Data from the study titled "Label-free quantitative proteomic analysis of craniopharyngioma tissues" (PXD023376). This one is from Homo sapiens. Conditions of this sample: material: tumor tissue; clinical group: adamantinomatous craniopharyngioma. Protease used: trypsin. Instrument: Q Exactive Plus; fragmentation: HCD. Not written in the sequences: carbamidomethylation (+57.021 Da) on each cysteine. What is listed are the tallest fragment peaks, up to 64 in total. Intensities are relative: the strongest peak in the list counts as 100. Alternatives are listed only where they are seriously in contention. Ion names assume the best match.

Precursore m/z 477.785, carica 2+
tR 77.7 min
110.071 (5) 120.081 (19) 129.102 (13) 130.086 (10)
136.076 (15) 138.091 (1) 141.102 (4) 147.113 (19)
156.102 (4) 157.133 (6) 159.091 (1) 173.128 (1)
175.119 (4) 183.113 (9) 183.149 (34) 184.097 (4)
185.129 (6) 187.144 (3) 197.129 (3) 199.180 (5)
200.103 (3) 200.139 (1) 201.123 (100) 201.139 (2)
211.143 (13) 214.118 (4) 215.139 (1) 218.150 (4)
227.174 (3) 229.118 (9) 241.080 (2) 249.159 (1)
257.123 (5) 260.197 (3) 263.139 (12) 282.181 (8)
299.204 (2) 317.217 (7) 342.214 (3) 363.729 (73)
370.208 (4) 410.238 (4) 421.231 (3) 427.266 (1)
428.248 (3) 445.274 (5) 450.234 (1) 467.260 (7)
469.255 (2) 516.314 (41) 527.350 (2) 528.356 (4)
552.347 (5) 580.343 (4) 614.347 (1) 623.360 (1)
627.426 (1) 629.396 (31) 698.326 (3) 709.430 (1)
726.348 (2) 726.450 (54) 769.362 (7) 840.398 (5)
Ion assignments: 129.102 = y1-H2O, 130.086 = y1-NH3, 147.113 = y1, 157.133 = internal LA-CO, 183.149 = internal LP-CO, 185.129 = internal LA, 200.103 = internal AQ, 201.123 = a2, 211.143 = internal LP, 229.118 = b2, 257.123 = internal AQG, 260.197 = y2, 282.181 = internal PLA, 317.217 = y3, 363.729 = y7^2, 370.208 = internal LAQG, 410.238 = internal PLAQ, 427.266 = y4-H2O, 428.248 = y4-NH3, 445.274 = y4, 467.260 = internal PLAQG, 516.314 = y5, 580.343 = internal PLAQGI, 629.396 = y6, 709.430 = y7-NH3, 726.450 = y7
Peptide call: DLPLAQGIK
Confidence in the match: secure, 99%
Not ruled out: nothing close
Modified residues: none
Calculated mass: 953.5546 Da
Explained intensity: 75%
Cleavages seen: 7 of 8
Source protein: Alpha-aminoadipic semialdehyde dehydrogenase (ALDH7A1, P49419)
Protein's organism: Homo sapiens
Measured neutral mass: 953.555 Da
Order not shown by the fragments: D1-L2